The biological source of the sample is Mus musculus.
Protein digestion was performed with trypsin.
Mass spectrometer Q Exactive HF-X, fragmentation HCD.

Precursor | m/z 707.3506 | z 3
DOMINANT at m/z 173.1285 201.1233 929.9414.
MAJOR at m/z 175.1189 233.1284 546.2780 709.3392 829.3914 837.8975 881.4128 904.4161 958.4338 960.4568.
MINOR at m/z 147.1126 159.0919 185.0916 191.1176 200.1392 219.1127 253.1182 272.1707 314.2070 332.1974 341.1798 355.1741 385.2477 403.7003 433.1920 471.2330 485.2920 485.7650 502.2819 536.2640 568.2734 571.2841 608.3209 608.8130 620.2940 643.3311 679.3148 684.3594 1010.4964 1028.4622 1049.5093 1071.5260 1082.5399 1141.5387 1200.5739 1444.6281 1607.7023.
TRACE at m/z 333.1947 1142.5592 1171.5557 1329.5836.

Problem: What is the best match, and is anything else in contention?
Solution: SILAKYDEELEGERPHSF, probability 99%

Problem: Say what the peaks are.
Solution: 253.12 = y2, 643.33 = y5, 829.39 = y7, 958.43 = y8, 1071.53 = y9, 536.26 = y9²⁺, 1200.57 = y10, 1329.58 = y11, 1444.63 = y12, 1607.70 = y13, 960.46 = y16²⁺, 201.12 = b2, 314.21 = b3, 385.25 = b4, 1049.51 = b9, 173.13 = a2